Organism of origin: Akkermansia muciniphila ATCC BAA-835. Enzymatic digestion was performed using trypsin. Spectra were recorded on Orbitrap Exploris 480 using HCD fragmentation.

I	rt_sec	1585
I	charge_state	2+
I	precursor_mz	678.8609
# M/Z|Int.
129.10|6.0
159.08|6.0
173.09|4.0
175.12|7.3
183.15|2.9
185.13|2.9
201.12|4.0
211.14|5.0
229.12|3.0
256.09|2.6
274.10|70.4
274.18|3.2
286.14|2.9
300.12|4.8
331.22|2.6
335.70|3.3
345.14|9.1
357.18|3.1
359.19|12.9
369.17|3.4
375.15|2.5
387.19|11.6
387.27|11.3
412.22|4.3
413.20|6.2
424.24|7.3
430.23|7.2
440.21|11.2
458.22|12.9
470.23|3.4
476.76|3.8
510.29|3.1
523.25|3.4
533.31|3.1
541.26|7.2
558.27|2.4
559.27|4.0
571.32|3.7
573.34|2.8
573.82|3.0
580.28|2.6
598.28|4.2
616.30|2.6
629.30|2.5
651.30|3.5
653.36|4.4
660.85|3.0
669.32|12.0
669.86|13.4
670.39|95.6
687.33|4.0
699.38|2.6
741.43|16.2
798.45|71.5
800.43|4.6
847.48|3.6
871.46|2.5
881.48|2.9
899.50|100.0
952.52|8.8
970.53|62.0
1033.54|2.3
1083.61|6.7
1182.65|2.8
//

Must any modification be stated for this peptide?
The answer is no.

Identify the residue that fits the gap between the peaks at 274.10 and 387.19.
Gap of 113.09 observed, consistent with residue mass 113.08 for leucine or isoleucine (L/I).

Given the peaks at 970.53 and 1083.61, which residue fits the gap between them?
Delta = 113.08; match: leucine or isoleucine (L/I) (residue mass 113.08).

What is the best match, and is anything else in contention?
* TGDLATGAPGEIRV	99%

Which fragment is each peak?
y9 = 899.50, y6 = 670.39, y8 = 798.45, b3 = 274.10, y10 = 970.53, y7 = 741.43, precursor-18^2 = 669.86, a4 = 359.19, b5 = 458.22, b8-18 = 669.32, b4 = 387.19, y3 = 387.27, b5-18 = 440.21, y10-18 = 952.52, a5 = 430.23, b6-18 = 541.26, y11 = 1083.61, b2 = 159.08, y6-17 = 653.36, b7-18 = 598.28, b8 = 687.33, internal DL-28 = 201.12, b6 = 559.27, internal AT = 173.09, y10-18^2 = 476.76, b4-18 = 369.17, y2 = 274.18, y11-18^2 = 533.31, internal DL = 229.12, internal GDL = 286.14, internal LA = 185.13, y9-18 = 881.48, y5 = 573.34, b7 = 616.30, b3-18 = 256.09

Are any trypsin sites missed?
Cleavage was missed after R13, for a total of 1.